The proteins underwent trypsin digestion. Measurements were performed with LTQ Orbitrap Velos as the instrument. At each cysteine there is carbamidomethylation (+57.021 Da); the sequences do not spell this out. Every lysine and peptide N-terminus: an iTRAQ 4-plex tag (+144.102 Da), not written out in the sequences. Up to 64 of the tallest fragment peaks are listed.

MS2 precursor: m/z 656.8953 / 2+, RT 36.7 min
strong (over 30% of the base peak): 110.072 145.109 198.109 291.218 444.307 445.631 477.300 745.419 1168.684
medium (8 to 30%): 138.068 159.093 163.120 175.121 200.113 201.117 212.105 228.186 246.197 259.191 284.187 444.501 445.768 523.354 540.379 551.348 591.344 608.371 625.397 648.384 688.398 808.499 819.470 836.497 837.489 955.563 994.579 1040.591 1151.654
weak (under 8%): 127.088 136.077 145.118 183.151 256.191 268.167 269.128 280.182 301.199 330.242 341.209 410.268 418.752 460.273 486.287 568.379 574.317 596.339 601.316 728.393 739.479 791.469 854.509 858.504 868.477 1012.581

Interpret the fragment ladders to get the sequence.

A precursor at m/z 656.8953 with charge 2+ means a neutral mass of 1311.776 Da.

The y series is read from the C-terminus and starts from water plus a proton (19.018):
y1 291.218: +272.200 = K(+144.10)
y2 477.300: +186.082 = W
y3 591.344: +114.044 = N
y4 688.398: +97.054 = P
y5 745.419: +57.021 = G
y6 858.504: +113.085 = L/I
y7 955.563: +97.059 = P
y8 1012.581: +57.018 = G
The whole peptide (MH+) lies 300.20 above the last y ion, matching R with the terminal +144.10

The b ladder begins at 1.007 (a proton) and is read from the N-terminus:
b ion 568.379: +567.372 = an unresolved gap
b ion 625.397: +57.018 = G
b ion 836.497: +211.100 = a gap, perhaps N + P
Subtract the last b ion from the whole peptide (MH+, less water): 458.28 = a gap, perhaps K(+144.10) + W

For the matched peptide, RGPLGPNWK, the calculated mass is 1311.766 Da. Telling L from I takes more than these masses.

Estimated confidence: 0.99
Explained peaks:
m/z 145.109: cleaved tag
m/z 159.093: imm. W
m/z 212.105: int PN
m/z 268.167: int GPL
m/z 269.128: int GPN
m/z 291.218: y1
m/z 330.242: a2
m/z 341.209: b2-NH3
m/z 418.752: b7++
m/z 460.273: y2-NH3
m/z 477.300: y2
m/z 540.379: a4
m/z 551.348: b4-NH3
m/z 568.379: b4
m/z 574.317: y3-NH3
m/z 591.344: y3
m/z 608.371: b5-NH3
m/z 625.397: b5
m/z 648.384: precursor-NH3++
m/z 688.398: y4
m/z 728.393: y5-NH3
m/z 745.419: y5
m/z 808.499: a7
m/z 819.470: b7-NH3
m/z 836.497: b7
m/z 837.489: b7 isotope
m/z 858.504: y6
m/z 955.563: y7
m/z 1012.581: y8